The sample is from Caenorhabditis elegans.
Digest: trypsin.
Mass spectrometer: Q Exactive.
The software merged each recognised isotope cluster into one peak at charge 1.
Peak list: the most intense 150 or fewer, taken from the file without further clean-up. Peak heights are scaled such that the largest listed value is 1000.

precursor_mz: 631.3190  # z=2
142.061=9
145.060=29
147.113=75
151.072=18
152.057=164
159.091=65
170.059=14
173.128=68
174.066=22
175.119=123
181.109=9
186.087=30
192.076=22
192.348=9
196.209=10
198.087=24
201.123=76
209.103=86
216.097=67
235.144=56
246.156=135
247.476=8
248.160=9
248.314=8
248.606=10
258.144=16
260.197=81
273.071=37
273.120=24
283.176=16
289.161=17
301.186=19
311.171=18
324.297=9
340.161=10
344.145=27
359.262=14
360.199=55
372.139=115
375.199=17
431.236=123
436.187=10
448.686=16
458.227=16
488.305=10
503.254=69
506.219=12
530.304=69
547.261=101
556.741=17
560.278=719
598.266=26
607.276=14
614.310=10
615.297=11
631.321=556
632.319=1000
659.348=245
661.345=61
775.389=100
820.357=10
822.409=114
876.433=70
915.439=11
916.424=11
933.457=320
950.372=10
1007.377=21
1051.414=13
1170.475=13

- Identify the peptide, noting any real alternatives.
  AGSLGTNMVAANR (prob. 0.99)

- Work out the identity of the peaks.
  175.119 [y1 +R], 289.161 [y2 +N], 360.199 [y3 +A], 431.236 [y4 +A], 530.304 [y5 +V], 661.345 [y6 +M], 775.389 [y7 +N], 876.433 [y8 +T], 933.457 [y9 +G], 216.097 [b3 +AGS], 915.439 [y9-H2O], 916.424 [y9-NH3], 458.227 [y9-H2O++], 198.087 [b3-H2O], 311.171 [b4-H2O], 631.321 [precursor++], 258.144 [int. GSL], 273.120 [int. GTN]